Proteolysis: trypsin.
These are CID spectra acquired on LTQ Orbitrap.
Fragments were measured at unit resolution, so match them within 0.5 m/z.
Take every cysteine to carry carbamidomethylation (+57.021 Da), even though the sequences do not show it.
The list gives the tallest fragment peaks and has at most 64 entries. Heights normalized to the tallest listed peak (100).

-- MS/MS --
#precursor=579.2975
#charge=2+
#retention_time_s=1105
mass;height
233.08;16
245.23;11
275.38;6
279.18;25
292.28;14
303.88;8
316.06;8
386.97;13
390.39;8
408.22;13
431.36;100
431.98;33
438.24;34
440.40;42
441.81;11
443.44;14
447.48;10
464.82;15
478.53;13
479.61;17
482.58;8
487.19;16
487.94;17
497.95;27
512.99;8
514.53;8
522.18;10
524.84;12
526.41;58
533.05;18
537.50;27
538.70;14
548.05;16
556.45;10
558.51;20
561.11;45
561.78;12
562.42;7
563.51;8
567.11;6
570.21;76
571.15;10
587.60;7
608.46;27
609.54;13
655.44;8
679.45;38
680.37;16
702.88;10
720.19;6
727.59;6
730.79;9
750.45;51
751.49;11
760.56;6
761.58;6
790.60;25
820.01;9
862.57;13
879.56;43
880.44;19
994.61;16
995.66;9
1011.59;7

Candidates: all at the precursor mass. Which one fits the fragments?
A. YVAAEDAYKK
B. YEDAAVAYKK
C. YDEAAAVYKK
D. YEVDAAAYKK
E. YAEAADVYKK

Result: C, YDEAAAVYKK.

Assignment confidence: near certain
Fragment annotation: 275.38 = y2+; 279.18 = b2+; 408.22 = b3+; 438.24 = y3+; 440.40 = y8++; 537.50 = y4+; 570.21 = p-H2O++; 608.46 = y5+; 609.54 = y5+ isotope; 679.45 = y6+; 680.37 = y6+ isotope; 750.45 = y7+; 751.49 = y7+ isotope; 862.57 = y8-NH3+; 879.56 = y8+; 880.44 = y8+ isotope; 994.61 = y9+; 995.66 = y9+ isotope; 1011.59 = b9+